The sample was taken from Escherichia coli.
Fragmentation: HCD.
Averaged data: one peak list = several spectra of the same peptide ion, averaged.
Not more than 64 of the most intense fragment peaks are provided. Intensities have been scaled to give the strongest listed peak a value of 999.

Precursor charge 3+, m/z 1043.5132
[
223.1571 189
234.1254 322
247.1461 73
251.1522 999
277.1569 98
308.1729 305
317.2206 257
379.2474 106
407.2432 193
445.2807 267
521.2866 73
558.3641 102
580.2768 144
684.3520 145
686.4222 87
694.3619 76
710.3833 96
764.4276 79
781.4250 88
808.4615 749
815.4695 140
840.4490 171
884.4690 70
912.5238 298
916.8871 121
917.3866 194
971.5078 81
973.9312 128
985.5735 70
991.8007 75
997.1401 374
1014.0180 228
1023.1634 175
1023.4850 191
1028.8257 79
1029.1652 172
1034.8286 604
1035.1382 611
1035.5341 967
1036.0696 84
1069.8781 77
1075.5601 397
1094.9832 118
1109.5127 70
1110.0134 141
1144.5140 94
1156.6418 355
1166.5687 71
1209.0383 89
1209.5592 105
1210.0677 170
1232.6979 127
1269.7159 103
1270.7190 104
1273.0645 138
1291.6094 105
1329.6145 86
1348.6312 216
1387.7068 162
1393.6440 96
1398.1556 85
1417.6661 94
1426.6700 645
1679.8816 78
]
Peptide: IHGVNYSISSACATSAHC(cam)IGNAVEQIQLGK 0.99
Chemical formula: C132H214N40O44S2 | Calculated mass: 3127.5179 Da | Explained intensity: 29% | Bonds covered: 15 of 29 | Protein: 3-oxoacyl-[acyl-carrier-protein] synthase 1 (fabB, P0A953) | Location: 152-181 | Taxon: Escherichia coli
What each peak is:
223.1571: a2
251.1522: b2
308.1729: b3
317.2206: y3
379.2474: a4
407.2432: b4
445.2807: y4
521.2866: b5
558.3641: y5
684.3520: b6
686.4222: y6
815.4695: y7
884.4690: b8
971.5078: b9
985.5735: y9
1156.6418: y11
1269.7159: y12
1270.7190: y12 iso1
1398.1556: b27-17^2